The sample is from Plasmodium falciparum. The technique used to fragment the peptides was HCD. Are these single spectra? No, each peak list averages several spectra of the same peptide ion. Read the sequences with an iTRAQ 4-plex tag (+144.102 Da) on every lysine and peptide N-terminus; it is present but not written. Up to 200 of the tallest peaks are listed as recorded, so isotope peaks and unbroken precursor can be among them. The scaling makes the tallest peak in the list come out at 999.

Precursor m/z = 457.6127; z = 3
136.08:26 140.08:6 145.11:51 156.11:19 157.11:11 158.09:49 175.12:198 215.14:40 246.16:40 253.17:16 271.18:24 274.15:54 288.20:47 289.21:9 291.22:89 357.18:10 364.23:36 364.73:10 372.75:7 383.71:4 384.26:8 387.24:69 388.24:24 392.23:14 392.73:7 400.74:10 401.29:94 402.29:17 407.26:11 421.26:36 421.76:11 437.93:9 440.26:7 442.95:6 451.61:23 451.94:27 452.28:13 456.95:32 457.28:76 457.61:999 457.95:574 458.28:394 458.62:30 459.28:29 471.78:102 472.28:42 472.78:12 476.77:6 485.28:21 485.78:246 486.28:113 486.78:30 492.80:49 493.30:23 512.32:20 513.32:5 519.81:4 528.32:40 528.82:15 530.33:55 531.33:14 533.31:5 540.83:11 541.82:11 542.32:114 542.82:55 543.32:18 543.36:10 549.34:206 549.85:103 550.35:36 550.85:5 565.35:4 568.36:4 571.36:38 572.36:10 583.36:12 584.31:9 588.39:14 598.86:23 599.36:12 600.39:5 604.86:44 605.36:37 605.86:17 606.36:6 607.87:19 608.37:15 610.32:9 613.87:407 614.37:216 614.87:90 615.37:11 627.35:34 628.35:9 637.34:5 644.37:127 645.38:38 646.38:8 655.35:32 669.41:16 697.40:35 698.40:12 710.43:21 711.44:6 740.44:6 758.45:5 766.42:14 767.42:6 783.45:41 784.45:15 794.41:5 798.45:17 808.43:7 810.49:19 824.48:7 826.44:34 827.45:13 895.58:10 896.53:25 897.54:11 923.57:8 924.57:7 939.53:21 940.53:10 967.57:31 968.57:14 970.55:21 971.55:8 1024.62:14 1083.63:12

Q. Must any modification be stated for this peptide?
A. Nope.

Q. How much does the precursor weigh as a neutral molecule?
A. The value is 1369.816 Da, the product of (m/z − 1.00728) and 3.

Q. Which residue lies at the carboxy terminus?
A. That is arginine (R).

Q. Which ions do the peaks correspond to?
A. 145.11 whole tag, 157.11 y1-18, 158.09 y1-17, 175.12 y1, 246.16 a1, 271.18 y2-17, 274.15 b1, 288.20 y2, 289.21 y2 M+1, 357.18 int. NEL, 364.23 b5(2+), 364.73 b5(2+) M+1, 384.26 y3-17, 387.24 b2, 388.24 b2 M+1, 392.23 y6-17(2+), 392.73 y6-17(2+) M+1, 400.74 y6(2+), 401.29 y3, 402.29 y3 M+1, 421.26 b6(2+), 421.76 b6(2+) M+1, 440.26 b3-18, 451.61 parent-18(3+), 451.94 parent-17(3+), 452.28 parent-17(3+) M+1, 457.61 parent(3+), 457.95 parent(3+) M+1, 458.28 parent(3+) M+2, 458.62 parent(3+) M+3, 476.77 b7-18(2+), 485.78 b7(2+), 486.28 b7(2+) M+1, 486.78 b7(2+) M+2, 492.80 y8(2+), 493.30 y8(2+) M+1, 512.32 y4-18, 513.32 y4-18 M+1, 530.33 y4, 531.33 y4 M+1, 533.31 b8-18(2+), 540.83 y9-17(2+), 542.32 b8(2+), 542.82 b8(2+) M+1, 543.32 b8(2+) M+2, 543.36 a4, 549.34 y9(2+), 549.85 y9(2+) M+1, 550.35 y9(2+) M+2, 550.85 y9(2+) M+3, 571.36 b4, 572.36 b4 M+1, 598.86 b9(2+), 599.36 b9(2+) M+1, 627.35 y5-17, 628.35 y5-17 M+1, 644.37 y5, 645.38 y5 M+1, 646.38 y5 M+2, 710.43 b5-17, 711.44 b5-17 M+1, 783.45 y6-17, 784.45 y6-17 M+1, 824.48 b6-17, 896.53 y7-17, 897.54 y7-17 M+1, 967.57 y8-17, 968.57 y8-17 M+1, 970.55 b7, 971.55 b7 M+1, 1083.63 b8

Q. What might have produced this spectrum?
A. ELALRNELIR [99%]

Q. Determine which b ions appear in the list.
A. b1, b2, b4, b5, b6, b7, b8 and b9.

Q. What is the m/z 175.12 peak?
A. The identity of the m/z 175.12 peak is y1: the last residue (R), charge 1+.